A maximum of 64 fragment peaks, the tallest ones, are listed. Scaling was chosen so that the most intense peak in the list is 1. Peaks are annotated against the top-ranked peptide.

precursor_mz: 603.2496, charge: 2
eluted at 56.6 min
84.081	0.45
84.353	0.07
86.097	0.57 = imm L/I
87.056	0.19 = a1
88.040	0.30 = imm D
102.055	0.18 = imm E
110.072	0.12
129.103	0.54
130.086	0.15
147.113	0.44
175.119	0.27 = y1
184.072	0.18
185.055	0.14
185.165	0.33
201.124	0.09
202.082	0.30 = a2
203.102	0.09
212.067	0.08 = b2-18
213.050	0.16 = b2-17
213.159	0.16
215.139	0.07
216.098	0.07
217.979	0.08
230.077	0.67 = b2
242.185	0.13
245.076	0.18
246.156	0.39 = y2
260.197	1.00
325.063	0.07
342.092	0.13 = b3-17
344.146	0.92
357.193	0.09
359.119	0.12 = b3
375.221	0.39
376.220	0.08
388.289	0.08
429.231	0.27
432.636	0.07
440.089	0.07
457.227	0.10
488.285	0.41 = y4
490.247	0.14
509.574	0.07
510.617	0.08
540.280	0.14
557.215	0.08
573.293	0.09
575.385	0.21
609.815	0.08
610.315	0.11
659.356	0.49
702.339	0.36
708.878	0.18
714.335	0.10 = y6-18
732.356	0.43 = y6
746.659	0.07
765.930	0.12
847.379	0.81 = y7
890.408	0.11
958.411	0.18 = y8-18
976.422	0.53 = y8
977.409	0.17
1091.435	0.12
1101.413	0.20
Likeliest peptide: NDEDEDLEAR
Probability: 0.99
Other candidates: n/a
PTMs: none
Molecular formula: C46H72N14O24
Mass error: +0.2 ppm
Cleavages seen: 6 of 9
Protein's organism: Saccharomyces cerevisiae
Precursor neutral mass: 1204.485 Da
Stretches of unproven order: N1-D2, E5-D6, L7-E8

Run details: Sampled organism(s): Saccharomyces cerevisiae. Recorded for this sample: treatment: anti-FLAG pull-down (bait Xrn1-FLAG); extract: SDS-PAGE in-gel tryptic digest. The proteins were cleaved with trypsin. Spectra from Q Exactive, fragmentation method HCD.